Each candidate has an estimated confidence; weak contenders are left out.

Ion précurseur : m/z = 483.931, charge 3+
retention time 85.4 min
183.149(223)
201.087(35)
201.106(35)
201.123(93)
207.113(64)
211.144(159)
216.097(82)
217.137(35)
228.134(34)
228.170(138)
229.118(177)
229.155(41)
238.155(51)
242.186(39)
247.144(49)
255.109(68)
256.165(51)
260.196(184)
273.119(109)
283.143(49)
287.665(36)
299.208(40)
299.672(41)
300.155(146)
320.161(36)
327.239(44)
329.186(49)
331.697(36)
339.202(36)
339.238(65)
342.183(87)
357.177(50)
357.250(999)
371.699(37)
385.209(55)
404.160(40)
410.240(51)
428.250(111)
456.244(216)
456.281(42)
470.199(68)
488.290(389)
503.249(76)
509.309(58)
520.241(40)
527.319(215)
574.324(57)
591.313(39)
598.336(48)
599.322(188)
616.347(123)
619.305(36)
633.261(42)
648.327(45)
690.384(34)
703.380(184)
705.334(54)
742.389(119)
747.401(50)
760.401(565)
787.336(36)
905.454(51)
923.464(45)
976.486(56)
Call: VKVEAYGSQMPLK
Probability correct: 99%
Modifications: none
Explained intensity: 72%
Bonds covered: 10 of 12
Precursor neutral mass: 1448.771 Da
Order taken from the database: V1-K2, L12-K13
What each peak is: 201.087: int. EA, 201.123: int. VE-28, 211.144: b2-17, 216.097: int. SQ, 228.170: b2, 229.118: int. VE, 242.186: y2-18, 255.109: int. GSQ-18, 260.196: y2, 273.119: int. GSQ, 300.155: int. VEA, 327.239: b3, 339.238: y3-18, 342.183: int. MPL, 357.250: y3, 371.699: y7-18^2, 404.160: int. GSQM, 428.250: int. KVEA, 456.281: b4, 488.290: y4, 509.309: b5-18, 527.319: b5, 599.322: y5-17, 616.347: y5, 690.384: b6, 703.380: y6, 742.389: y7-18, 747.401: b7, 760.401: y7, 905.454: y8-18, 923.464: y8, 976.486: y9-18

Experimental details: Derived from Chlorobaculum tepidum TLS. Experimental condition: material: whole cell lysate; time: 40 hours post incubation. Digestion: trypsin. Note that fragmentation was by HCD.